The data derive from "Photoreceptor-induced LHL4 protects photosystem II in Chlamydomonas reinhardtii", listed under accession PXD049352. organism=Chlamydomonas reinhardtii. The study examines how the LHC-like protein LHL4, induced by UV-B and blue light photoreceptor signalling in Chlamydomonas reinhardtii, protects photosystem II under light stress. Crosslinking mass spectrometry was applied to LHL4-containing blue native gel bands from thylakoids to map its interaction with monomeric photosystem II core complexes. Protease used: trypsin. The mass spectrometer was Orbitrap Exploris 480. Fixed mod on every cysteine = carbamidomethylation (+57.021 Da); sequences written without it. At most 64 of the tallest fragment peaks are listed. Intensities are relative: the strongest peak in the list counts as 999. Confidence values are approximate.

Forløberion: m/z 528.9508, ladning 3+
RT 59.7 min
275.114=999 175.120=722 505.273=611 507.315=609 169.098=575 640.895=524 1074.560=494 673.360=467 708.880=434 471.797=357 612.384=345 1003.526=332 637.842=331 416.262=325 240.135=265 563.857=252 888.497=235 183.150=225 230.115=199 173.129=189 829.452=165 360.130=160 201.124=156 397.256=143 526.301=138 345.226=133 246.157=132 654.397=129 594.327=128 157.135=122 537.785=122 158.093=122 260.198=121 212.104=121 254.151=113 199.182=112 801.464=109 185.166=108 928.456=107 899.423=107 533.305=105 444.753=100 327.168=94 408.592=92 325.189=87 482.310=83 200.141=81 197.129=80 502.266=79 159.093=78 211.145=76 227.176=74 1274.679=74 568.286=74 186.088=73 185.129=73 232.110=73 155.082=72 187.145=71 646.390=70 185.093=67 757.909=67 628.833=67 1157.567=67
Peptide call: APAASLADSFKEHLK (very high, 99%)
Modifications: none
Molecular formula: C71H113N19O22
Monoisotopic mass: 1583.8308 Da
Precursor error: -0.1 ppm
Explained intensity: 42%
Backbone bonds with an ion: 13 of 14
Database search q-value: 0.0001
Source protein: Aconitate hydratase, mitochondrial (CHLRE_01g042750v5, A0A2K3E7I5)
Fragment annotation: 260.198 [y2 +LK]; 397.256 [y3 +H]; 526.301 [y4 +E]; 654.397 [y5 +K]; 801.464 [y6 +F]; 888.497 [y7 +S]; 444.753 [y7^2+]; 1003.526 [y8 +D]; 502.266 [y8^2+]; 1074.560 [y9 +A]; 537.785 [y9^2+]; 594.327 [y10^2+ +L]; 1274.679 [y11 +S]; 637.842 [y11^2+]; 673.360 [y12^2+ +A]; 708.880 [y13^2+ +A]; 505.273 [y14^3+ +P]; 169.098 [b2 +AP]; 240.135 [b3 +A]; 628.833 [y11-H2O^2+]; 212.104 [int AAS-H2O]; 230.115 [int AAS]; 327.168 [int PAAS]